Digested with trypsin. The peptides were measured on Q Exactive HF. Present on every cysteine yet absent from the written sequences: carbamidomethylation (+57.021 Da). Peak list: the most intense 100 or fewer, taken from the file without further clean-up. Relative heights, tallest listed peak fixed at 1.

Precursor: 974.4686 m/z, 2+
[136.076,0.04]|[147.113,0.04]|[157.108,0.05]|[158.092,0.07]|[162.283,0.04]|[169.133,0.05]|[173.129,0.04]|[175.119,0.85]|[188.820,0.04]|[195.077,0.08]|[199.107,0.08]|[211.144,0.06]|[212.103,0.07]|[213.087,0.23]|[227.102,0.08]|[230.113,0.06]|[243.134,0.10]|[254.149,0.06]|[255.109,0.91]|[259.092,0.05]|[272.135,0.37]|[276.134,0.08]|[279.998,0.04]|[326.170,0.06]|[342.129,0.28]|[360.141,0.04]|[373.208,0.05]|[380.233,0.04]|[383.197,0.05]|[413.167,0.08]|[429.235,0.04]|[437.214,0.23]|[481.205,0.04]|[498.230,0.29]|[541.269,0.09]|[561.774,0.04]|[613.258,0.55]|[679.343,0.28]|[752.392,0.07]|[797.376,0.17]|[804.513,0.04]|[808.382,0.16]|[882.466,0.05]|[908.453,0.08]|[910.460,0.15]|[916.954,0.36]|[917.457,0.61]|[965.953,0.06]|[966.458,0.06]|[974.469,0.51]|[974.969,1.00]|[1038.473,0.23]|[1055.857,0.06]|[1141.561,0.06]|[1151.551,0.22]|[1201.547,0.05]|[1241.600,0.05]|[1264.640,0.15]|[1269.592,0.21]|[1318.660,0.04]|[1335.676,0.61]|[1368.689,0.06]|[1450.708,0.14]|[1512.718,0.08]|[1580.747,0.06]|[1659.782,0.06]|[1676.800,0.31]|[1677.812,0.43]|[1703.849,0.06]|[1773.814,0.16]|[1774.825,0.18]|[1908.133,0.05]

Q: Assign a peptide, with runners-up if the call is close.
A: DRPEDALLTEELEFDR
How sure: high
Next best: none

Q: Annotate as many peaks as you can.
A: y_1 (175.119) | y_3 (437.214) | y_5 (679.343) | y_6 (808.382) | y_8 (1038.473) | y_9 (1151.551) | y_10 (1264.640) | y_11 (1335.676) | y_12 (1450.708) | y_14 (1676.800) | y_15^2 (916.954) | b_2 (272.135) | b_4 (498.230) | b_5 (613.258) | b_7 (797.376) | b_8 (910.460) | b_11 (1269.592) | b_15 (1773.814) | y_1-H2O (157.108) | y_1-NH3 (158.092) | y_11-NH3 (1318.660) | y_14-NH3 (1659.782) | b_2-NH3 (255.109) | b_4-NH3 (481.205) | b_10-H2O^2 (561.774) | a_8 (882.466) | a_11 (1241.600) | p-NH3^2 (965.953) | p^2 (974.469) | internal PE-CO (199.107) | internal PE (227.102) | internal EL (243.134) | internal EE (259.092) | internal PED (342.129) | internal TEE (360.141) | internal PEDA (413.167) | y_15^2 isotope (917.457) | p-NH3^2 isotope (966.458) | p^2 isotope (974.969) | y_14 isotope (1677.812) | b_15 isotope (1774.825)

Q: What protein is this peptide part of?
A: U3 small nucleolar RNA-associated protein MPP10 (MPP10, P47083), residues 334 to 349.

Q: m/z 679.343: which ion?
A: Peak at m/z 679.343, assigned y_5: the last 5 residues (LEFDR), charge 1+.

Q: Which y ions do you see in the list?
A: y1, y3, y5, y6, y8, y9, y10, y11, y12, y14 and y15.

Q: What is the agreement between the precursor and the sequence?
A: With a calculated m/z of 974.4684, the error comes to +0.3 ppm.